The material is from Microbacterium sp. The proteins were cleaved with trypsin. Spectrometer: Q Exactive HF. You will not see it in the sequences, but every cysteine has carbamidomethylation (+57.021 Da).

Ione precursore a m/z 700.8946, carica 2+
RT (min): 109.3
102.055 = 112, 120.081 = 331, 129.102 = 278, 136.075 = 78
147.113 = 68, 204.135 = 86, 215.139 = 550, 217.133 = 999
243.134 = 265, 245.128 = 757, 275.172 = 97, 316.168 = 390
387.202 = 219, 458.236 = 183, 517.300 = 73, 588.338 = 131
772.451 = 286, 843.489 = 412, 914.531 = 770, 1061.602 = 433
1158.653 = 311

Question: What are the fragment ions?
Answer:
| m/z | ion |
|---|---|
| 147.11 | y1 |
| 204.14 | y2 |
| 275.17 | y3 |
| 517.30 | y5 |
| 588.34 | y6 |
| 772.45 | y8 |
| 843.49 | y9 |
| 914.53 | y10 |
| 1061.60 | y11 |
| 1158.65 | y12 |
| 243.13 | b2 |
| 129.10 | y1-H2O |
| 215.14 | a2 |
| 217.13 | int. PF-CO |
| 245.13 | int. PF |
| 316.17 | int. PFA |
| 387.20 | int. PFAA |
| 102.06 | immonium E |
| 120.08 | immonium F |

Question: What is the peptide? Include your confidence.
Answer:
  LEPFAAALAELAGK: confident

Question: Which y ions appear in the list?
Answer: y1, y2, y3, y5, y6, y8, y9, y10, y11 and y12.

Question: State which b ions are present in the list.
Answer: b2.

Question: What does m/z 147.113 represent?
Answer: At m/z 147.113 the ion is y1, which denotes the last residue (K), charge 1+.

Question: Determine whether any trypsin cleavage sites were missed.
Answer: Missed sites: 0.